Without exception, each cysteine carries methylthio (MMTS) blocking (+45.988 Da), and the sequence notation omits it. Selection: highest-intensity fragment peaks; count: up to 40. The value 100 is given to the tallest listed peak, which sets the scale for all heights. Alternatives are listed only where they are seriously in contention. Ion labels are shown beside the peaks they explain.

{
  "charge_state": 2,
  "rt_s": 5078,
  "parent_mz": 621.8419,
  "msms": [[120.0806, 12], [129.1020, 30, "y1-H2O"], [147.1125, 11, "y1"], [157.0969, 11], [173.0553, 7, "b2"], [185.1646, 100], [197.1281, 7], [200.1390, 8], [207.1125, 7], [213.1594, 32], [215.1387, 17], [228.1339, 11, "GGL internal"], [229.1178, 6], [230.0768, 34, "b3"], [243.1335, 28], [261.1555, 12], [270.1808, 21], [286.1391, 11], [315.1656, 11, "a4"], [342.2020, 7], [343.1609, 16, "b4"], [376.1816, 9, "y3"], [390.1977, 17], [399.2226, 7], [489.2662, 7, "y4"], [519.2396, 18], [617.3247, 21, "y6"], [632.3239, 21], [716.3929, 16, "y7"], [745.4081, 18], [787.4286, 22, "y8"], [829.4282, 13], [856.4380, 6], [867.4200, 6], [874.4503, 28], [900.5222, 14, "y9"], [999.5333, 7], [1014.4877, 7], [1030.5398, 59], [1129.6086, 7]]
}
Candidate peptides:
1. DGGLLAVGALNDK (prob. 90%)
Modifications: none
Theoretical neutral mass: 1241.6616 Da
Precursor mass error: +6.2 ppm
Share of listed intensity explained: 30%
Measured neutral mass: 1241.669 Da

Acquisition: Sample origin: Marchantia polymorpha. Digest: trypsin. Tandem mass spectra were obtained on Orbitrap Exploris 480 by means of HCD fragmentation.